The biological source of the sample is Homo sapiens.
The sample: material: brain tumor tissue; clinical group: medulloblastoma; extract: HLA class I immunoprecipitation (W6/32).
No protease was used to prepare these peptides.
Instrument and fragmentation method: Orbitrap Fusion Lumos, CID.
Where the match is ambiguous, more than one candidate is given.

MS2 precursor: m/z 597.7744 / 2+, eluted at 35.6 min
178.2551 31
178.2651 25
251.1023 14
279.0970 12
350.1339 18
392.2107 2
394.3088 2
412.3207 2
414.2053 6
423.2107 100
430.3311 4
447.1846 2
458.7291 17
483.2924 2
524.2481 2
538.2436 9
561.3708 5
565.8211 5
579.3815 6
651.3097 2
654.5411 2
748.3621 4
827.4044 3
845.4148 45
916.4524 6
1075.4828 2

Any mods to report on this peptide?
The answer is no.

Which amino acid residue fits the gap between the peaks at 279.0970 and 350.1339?
Here the gap is 71.0369, a match for alanine (A) with its residue mass of 71.0371.

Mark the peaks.
423.2107: y(7)^2, 845.4148: y(7), 350.1339: b(3), 458.7291: y(8)^2, 251.1023: a(2), 279.0970: b(2), 538.2436: b(9)^2, 414.2053: y(7)-H2O^2, 916.4524: y(8), 748.3621: y(6), 827.4044: y(7)-H2O, 1075.4828: b(9), 651.3097: y(5), 447.1846: b(4)

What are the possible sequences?
DYAPPPRDYT (0.99)

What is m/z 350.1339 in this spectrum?
Peak at m/z 350.1339, assigned b(3): the first 3 residues (DYA), charge 1+.

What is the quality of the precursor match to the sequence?
Theoretical m/z 597.7749; mass error -0.9 ppm.

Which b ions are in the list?
b2, b3, b4 and b9.

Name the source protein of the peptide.
RNA-binding motif protein, X chromosome (RBMX, P38159), residues 233 to 242; it is shared, with other genes numbering 1.